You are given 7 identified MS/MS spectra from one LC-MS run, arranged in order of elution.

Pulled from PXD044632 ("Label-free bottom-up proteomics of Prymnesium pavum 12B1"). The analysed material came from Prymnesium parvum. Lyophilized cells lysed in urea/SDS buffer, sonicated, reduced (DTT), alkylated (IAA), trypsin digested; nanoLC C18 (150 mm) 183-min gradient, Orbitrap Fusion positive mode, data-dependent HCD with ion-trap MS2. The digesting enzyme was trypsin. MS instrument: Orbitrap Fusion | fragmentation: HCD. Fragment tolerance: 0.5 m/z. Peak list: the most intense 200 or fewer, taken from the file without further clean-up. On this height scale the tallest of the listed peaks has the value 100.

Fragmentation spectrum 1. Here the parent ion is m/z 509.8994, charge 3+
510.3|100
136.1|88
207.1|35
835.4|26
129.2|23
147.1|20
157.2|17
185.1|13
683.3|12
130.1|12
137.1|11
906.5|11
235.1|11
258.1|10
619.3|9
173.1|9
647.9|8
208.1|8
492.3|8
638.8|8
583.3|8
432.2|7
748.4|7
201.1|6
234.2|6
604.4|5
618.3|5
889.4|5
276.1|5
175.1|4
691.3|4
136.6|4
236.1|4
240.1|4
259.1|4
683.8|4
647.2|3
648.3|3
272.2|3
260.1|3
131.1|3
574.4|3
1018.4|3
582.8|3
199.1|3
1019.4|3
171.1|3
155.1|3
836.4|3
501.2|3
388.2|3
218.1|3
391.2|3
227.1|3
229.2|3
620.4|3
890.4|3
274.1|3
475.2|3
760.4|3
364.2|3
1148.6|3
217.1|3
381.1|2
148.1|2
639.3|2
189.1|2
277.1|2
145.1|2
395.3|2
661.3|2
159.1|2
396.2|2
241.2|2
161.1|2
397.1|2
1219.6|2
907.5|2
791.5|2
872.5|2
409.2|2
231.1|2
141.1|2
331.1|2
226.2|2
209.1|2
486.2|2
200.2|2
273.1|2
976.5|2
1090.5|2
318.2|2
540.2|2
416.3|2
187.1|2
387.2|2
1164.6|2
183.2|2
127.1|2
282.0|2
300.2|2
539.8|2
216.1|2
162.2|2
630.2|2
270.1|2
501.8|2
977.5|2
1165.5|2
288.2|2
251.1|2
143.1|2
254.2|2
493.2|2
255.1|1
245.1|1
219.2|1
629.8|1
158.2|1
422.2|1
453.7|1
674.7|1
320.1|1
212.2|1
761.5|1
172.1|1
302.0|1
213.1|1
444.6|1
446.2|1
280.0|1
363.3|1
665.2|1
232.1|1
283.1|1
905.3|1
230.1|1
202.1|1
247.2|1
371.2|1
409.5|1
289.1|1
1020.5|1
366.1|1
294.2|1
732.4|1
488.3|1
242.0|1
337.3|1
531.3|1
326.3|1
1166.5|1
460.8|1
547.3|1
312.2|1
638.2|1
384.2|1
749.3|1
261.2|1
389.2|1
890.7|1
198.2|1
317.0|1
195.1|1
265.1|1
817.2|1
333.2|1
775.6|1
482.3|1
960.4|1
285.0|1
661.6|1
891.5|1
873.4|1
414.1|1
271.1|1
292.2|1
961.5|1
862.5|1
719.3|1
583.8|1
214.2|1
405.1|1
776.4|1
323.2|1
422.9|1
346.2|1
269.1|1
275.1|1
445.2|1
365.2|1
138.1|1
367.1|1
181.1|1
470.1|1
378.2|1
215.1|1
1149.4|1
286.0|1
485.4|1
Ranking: {"YAESTANRTEEEK": 0.99}
Interpreted peaks: 129.2 is y1-18, 136.1 is imm Y, 147.1 is y1, 207.1 is a2, 235.1 is b2, 258.1 is y2-18, 276.1 is y2, 364.2 is b3, 582.8 is y10^2, 683.3 is y12^2, 691.3 is b12^2, 791.5 is y6

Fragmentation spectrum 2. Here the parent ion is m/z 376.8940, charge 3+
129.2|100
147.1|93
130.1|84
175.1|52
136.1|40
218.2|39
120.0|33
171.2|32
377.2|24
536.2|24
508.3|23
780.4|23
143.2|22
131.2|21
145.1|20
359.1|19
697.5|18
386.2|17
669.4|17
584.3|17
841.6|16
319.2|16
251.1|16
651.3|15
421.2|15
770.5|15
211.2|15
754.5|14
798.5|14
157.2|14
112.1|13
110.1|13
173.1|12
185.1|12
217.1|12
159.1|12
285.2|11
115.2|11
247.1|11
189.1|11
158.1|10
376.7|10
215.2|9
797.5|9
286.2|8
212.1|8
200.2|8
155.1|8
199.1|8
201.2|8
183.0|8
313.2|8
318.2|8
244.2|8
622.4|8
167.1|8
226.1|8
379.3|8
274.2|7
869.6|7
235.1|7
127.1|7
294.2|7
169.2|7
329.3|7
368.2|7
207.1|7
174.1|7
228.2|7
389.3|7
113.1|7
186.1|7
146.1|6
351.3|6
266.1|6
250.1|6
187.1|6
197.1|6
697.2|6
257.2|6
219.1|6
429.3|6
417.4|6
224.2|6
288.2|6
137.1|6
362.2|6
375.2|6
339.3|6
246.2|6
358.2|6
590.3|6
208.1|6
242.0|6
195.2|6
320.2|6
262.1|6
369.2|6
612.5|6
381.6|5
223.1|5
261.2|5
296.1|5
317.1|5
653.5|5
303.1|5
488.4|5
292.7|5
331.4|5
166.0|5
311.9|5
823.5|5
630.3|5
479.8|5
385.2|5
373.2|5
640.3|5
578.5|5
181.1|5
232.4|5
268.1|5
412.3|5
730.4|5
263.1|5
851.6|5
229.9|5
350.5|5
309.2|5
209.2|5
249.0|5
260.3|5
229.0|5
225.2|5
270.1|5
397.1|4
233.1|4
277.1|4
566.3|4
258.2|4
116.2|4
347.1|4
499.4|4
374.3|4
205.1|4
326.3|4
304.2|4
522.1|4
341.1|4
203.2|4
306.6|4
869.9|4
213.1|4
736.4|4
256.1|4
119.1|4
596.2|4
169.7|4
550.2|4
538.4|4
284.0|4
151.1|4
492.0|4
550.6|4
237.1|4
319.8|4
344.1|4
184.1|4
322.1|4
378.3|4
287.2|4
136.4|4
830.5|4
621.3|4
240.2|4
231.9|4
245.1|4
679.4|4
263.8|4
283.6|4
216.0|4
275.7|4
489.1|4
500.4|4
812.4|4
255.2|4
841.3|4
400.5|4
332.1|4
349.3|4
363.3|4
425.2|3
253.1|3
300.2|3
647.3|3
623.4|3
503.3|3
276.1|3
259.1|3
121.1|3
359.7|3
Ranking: {"IGTARPTLTAK": 0.99}
Interpreted peaks: 129.2 is y1-18, 143.2 is a2, 147.1 is y1, 171.2 is b2, 200.2 is y2-18, 218.2 is y2, 319.2 is y3, 508.3 is y10^2, 697.5 is b7

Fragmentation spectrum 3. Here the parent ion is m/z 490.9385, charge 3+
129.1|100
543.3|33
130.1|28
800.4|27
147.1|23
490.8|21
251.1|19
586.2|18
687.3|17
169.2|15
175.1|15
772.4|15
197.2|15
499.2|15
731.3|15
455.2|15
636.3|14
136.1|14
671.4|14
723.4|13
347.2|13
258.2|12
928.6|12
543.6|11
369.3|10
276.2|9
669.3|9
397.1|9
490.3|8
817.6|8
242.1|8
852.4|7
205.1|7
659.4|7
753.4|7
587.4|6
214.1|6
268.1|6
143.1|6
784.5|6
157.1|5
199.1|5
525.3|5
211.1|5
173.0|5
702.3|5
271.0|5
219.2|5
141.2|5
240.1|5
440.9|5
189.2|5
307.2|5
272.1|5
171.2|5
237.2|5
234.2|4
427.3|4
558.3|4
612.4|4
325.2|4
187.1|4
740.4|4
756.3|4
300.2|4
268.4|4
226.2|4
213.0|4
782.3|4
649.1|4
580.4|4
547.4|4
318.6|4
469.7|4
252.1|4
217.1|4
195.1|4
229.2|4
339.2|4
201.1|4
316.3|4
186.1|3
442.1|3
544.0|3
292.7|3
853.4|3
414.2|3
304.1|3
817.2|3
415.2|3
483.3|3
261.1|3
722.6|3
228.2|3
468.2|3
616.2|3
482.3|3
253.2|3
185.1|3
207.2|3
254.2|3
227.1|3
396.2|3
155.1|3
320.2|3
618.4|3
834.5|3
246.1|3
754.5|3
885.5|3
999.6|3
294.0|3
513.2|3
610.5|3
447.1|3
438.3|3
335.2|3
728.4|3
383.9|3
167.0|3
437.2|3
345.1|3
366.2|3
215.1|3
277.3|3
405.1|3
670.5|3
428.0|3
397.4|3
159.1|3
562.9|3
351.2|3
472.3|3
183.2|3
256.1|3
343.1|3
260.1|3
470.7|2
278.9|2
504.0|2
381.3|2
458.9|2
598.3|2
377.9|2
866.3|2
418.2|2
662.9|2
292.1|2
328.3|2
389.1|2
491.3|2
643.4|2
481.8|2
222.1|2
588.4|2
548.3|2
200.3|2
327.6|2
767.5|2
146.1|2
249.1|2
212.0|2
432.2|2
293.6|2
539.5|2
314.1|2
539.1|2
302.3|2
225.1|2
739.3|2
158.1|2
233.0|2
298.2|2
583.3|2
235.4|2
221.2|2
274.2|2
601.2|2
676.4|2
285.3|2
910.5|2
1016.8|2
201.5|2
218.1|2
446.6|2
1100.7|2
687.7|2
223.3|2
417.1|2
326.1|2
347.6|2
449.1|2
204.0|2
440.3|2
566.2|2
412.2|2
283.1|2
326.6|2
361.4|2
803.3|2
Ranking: {"RNPSMTLKPVAEK": 0.99}
Interpreted peaks: 129.1 is a1 or y1-18, 136.1 is b2^2, 147.1 is y1, 258.2 is y2-18, 276.2 is y2, 347.2 is y3, 455.2 is b4, 543.3 is y5, 586.2 is b5, 587.4 is b5 13C, 669.3 is b6-18, 670.5 is b6-18 13C, 671.4 is y6, 687.3 is b6, 784.5 is y7, 800.4 is b7, 885.5 is y8, 928.6 is b8

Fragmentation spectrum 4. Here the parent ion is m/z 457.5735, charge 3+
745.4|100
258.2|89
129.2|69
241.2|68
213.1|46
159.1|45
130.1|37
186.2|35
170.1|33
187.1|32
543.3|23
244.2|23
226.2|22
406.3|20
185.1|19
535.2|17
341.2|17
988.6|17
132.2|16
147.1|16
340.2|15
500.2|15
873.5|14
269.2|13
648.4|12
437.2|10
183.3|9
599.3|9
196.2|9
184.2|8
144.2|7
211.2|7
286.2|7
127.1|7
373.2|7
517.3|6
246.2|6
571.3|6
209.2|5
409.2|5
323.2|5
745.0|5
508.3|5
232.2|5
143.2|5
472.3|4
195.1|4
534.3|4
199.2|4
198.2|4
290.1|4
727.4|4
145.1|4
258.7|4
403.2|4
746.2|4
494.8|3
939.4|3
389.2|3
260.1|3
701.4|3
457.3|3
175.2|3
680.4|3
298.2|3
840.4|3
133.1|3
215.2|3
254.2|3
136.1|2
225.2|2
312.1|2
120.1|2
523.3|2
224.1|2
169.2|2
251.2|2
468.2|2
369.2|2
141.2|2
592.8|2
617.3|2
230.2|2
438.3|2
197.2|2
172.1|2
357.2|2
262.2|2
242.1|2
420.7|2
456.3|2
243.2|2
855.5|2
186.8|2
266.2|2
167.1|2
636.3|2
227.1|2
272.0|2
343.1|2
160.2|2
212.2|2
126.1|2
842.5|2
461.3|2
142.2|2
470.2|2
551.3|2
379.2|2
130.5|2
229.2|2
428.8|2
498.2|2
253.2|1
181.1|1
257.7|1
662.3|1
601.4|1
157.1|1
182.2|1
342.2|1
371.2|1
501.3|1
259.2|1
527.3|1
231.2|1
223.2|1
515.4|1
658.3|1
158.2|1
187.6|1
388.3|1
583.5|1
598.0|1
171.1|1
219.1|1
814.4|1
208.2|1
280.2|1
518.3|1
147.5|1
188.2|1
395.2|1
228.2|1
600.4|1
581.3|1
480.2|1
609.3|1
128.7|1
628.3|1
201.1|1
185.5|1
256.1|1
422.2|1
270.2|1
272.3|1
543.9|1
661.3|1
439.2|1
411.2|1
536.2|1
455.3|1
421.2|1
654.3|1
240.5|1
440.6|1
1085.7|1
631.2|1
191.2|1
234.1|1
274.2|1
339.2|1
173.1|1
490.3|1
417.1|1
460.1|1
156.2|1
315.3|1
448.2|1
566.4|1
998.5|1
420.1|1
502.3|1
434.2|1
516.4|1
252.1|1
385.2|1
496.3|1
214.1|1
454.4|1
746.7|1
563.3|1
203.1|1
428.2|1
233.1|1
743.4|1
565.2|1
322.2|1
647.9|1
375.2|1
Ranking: {"WVPDKPLEC(cam)VK": 0.99}
Interpreted peaks: 129.2 is y1-18, 147.1 is y1, 159.1 is imm W, 246.2 is y2, 258.2 is a2, 269.2 is b2-17, 286.2 is b2, 373.2 is y6^2, 389.2 is y3-17, 406.3 is y3, 437.2 is y7^2, 494.8 is y8^2, 517.3 is y4-18, 518.3 is y4-18 13C, 535.2 is y4, 536.2 is y4 13C, 543.3 is y9^2, 592.8 is y10^2, 648.4 is y5, 745.4 is y6, 746.2 is y6 13C, 873.5 is y7, 988.6 is y8

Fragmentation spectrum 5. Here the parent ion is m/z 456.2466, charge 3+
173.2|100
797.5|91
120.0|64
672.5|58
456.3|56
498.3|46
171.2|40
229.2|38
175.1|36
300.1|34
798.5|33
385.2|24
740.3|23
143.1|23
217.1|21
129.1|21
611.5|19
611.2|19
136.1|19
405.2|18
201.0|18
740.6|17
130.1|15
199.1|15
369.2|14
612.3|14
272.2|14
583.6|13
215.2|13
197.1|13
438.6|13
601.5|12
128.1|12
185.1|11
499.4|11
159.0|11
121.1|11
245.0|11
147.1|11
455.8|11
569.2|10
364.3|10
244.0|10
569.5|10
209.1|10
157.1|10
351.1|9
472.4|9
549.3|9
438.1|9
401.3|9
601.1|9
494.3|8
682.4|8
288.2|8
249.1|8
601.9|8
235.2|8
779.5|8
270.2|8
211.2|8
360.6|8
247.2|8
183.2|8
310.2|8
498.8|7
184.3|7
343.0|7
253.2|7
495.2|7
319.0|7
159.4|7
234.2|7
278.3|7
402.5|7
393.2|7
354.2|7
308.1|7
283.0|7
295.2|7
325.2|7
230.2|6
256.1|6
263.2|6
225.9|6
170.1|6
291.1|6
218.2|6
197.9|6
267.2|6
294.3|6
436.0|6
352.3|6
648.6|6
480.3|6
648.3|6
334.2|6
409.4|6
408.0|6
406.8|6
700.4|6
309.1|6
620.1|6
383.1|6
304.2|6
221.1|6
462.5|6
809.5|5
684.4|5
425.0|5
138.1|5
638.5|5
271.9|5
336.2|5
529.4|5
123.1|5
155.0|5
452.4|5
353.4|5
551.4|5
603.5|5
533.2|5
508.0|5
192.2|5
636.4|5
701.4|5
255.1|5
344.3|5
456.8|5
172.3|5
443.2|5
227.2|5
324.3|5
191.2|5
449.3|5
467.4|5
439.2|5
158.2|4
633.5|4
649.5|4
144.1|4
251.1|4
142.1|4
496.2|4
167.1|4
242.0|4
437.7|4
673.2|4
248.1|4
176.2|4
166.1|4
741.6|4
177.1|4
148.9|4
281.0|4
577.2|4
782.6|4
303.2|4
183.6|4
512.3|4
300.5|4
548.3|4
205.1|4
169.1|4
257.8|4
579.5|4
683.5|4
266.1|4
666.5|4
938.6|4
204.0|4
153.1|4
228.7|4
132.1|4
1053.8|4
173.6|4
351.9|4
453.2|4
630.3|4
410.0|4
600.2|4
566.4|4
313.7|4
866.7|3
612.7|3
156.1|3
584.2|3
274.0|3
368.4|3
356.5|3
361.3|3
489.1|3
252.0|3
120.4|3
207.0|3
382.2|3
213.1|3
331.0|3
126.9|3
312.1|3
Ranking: {"SLLDEHAEALLR": 0.99}
Interpreted peaks: 157.1 is y1-18, 173.2 is a2, 175.1 is y1, 201.0 is b2, 288.2 is y2, 401.3 is y3, 405.2 is y7^2, 472.4 is y4, 601.5 is y5, 672.5 is y6, 809.5 is y7

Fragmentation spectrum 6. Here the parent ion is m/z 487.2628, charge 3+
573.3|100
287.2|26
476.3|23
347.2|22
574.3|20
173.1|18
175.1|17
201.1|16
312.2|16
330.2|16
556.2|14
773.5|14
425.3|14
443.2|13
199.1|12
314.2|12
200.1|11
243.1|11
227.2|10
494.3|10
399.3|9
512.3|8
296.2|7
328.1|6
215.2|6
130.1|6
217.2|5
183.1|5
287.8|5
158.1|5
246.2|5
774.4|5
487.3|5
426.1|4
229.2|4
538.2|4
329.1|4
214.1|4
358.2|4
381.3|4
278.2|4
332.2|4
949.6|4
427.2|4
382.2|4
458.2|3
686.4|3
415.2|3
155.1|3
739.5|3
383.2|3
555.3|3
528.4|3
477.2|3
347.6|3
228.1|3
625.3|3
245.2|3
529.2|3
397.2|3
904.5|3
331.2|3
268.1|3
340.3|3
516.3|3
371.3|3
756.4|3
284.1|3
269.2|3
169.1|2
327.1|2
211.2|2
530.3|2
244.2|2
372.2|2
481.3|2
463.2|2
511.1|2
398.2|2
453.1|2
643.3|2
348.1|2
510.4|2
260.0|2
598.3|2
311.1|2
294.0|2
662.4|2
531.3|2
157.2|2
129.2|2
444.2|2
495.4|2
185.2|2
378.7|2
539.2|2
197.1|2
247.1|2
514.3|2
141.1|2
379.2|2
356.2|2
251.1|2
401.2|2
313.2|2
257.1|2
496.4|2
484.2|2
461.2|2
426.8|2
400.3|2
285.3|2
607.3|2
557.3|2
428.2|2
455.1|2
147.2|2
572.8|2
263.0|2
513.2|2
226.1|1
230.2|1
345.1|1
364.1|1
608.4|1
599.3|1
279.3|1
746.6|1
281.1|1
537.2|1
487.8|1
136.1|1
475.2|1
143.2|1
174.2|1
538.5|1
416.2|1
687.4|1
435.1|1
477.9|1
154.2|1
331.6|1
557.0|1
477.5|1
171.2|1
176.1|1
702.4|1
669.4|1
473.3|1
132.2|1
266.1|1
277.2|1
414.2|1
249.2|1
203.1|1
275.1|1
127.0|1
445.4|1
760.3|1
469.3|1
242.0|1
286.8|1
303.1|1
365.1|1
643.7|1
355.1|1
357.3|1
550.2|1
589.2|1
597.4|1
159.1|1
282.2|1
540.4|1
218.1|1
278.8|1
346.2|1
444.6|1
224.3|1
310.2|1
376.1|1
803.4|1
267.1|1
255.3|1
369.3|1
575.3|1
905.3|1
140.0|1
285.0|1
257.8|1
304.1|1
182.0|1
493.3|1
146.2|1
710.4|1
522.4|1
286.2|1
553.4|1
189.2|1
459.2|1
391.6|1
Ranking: {"IESILMSLPETAR": 0.99}
Interpreted peaks: 158.1 is y1-17, 175.1 is y1, 215.2 is a2, 229.2 is y2-17, 243.1 is b2, 246.2 is y2, 287.2 is y5^2, 312.2 is b3-18, 330.2 is b3, 347.2 is y3, 425.3 is b4-18, 426.1 is b4-18 13C, 443.2 is b4, 444.2 is b4 13C, 476.3 is y4, 477.2 is y4 13C, 555.3 is y5-18, 556.2 is b5 or y5-17, 573.3 is y5, 574.3 is y5 13C, 686.4 is y6, 773.5 is y7, 904.5 is y8, 905.3 is y8 13C

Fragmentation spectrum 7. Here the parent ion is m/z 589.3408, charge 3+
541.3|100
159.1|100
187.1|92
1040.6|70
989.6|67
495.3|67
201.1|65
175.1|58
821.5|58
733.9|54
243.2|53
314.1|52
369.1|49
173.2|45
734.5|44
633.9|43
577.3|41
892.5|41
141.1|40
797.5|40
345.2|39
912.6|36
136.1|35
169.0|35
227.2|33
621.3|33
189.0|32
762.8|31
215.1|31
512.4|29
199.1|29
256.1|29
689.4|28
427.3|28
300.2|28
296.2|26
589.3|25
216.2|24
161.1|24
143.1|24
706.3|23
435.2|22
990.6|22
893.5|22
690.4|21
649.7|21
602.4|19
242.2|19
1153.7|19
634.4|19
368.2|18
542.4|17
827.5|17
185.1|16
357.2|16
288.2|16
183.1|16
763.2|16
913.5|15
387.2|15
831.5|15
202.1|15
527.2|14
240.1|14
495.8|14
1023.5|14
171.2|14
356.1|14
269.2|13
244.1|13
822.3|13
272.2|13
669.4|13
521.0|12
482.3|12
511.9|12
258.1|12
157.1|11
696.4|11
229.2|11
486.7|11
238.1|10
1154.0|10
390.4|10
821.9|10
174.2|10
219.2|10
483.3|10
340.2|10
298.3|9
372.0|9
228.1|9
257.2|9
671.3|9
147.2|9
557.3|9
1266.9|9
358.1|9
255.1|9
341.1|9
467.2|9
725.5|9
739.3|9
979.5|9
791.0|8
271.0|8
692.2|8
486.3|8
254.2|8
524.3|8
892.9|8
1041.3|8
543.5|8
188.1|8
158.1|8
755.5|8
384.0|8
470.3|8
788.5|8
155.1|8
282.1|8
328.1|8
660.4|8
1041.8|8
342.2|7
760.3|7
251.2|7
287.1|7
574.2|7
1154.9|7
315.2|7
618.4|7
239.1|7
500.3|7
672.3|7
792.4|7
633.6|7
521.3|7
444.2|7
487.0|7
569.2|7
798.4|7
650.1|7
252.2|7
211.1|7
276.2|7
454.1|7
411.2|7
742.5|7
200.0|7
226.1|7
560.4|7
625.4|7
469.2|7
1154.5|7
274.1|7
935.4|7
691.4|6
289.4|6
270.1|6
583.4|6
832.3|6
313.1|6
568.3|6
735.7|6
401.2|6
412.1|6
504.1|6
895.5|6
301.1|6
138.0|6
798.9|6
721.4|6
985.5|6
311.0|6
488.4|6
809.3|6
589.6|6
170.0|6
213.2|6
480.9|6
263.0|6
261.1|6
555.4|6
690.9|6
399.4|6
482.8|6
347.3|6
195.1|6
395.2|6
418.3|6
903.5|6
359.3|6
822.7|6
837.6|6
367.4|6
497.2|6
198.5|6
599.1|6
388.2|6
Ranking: {"DALSLLLQDQKPVGLR": 0.99}
Interpreted peaks: 157.1 is y1-18, 159.1 is a2, 169.0 is b2-18, 173.2 is y3^2, 175.1 is y1, 187.1 is b2, 272.2 is a3, 282.1 is b3-18, 288.2 is y2, 300.2 is b3, 345.2 is y3, 387.2 is b4, 388.2 is b4 13C, 427.3 is y4-17, 444.2 is y4, 500.3 is b5, 521.0 is y9^2, 524.3 is y5-17, 541.3 is y5, 542.4 is y5 13C, 577.3 is y10^2, 633.9 is y11^2, 669.4 is y6, 733.9 is y13^2, 797.5 is y7, 798.4 is y7 13C, 912.6 is y8, 913.5 is y8 13C, 1040.6 is y9, 1153.7 is y10